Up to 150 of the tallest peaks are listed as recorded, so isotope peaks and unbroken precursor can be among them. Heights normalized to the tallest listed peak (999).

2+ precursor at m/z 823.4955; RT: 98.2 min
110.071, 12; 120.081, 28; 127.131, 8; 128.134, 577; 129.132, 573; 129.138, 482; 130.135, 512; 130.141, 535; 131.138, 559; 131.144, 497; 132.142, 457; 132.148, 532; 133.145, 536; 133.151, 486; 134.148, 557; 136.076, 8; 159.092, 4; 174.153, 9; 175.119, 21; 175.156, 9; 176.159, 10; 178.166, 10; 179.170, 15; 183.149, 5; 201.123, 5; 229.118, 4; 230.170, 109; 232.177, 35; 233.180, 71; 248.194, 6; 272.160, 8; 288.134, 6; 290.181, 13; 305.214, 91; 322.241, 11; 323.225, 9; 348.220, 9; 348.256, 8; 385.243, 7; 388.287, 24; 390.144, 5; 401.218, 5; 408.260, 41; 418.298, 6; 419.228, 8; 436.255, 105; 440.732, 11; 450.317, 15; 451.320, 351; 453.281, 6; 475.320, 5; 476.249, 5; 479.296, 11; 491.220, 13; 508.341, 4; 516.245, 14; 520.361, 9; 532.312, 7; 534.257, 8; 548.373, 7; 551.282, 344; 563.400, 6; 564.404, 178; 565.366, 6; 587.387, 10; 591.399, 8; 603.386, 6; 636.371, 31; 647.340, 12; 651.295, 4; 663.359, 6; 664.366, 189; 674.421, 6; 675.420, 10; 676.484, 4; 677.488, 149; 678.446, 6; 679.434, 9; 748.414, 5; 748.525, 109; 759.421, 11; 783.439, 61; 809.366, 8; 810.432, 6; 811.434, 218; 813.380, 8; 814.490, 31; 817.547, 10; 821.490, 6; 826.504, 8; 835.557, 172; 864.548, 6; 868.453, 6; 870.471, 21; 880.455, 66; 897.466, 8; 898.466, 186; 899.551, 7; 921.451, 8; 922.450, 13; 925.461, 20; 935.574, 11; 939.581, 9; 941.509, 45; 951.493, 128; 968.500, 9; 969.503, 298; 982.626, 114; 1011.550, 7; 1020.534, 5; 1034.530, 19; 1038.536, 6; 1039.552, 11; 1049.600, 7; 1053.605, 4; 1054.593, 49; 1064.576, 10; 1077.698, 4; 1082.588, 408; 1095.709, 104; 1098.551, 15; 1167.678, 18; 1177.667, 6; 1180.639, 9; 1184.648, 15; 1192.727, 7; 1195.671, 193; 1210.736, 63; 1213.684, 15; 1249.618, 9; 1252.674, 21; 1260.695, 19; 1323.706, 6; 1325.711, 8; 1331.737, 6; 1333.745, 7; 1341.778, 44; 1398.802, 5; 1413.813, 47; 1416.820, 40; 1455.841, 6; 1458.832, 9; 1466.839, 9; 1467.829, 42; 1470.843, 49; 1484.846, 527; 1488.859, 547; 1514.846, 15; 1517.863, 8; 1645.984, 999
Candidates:
1. (tmtpro)-MDLFSALIK(tmtpro)	0.99
Modifications: a TMTpro tag on the N-terminus and a TMTpro tag on K9
Chemical formula: C64[13C]14H130N12[15N]4O19S
Theoretical neutral mass: 1644.9770 Da
Share of listed intensity explained: 83%
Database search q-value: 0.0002
Source protein: (E3-independent) E2 ubiquitin-conjugating enzyme (Ube2o, A0A8I6A0W6)
Organism: Rattus norvegicus
Fragment annotation: 451.320 -> y1, 564.404 -> y2, 677.488 -> y3, 748.525 -> y4, 835.557 -> y5, 982.626 -> y6, 1095.709 -> y7, 1210.736 -> y8, 436.255 -> b1, 551.282 -> b2, 664.366 -> b3, 811.434 -> b4, 898.466 -> b5, 969.503 -> b6, 1082.588 -> b7, 1195.671 -> b8, 817.547 -> y5-H2O, 1077.698 -> y7-H2O, 1192.727 -> y8-H2O, 880.455 -> b5-H2O, 951.493 -> b6-H2O, 1064.576 -> b7-H2O, 1177.667 -> b8-H2O, 408.260 -> a1, 636.371 -> a3, 783.439 -> a4, 870.471 -> a5, 941.509 -> a6, 1054.593 -> a7, 1167.678 -> a8, 814.490 -> p-H2O^2+, 1645.984 -> p, 201.123 -> internal DL-CO, 229.118 -> internal DL, 272.160 -> internal SAL, 385.243 -> internal SALI, 419.228 -> internal LFSA, 120.081 -> imm F, 305.214 -> tag ion, 127.131 -> reporter, 128.134 -> reporter, 129.132 -> reporter, 129.138 -> reporter, 130.135 -> reporter, 130.141 -> reporter, 131.138 -> reporter, 131.144 -> reporter, 132.142 -> reporter, 132.148 -> reporter, 133.145 -> reporter, 133.151 -> reporter, 134.148 -> reporter

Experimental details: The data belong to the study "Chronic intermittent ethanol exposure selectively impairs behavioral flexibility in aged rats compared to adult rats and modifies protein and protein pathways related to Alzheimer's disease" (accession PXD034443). The material is from Rattus norvegicus. The sample: material: hippocampus; time: aged (70 weeks old at start); tmt mix: ethanol gavage and water gavage rats; fraction: 24. The sample was digested using trypsin. Spectrometer: Q Exactive HF.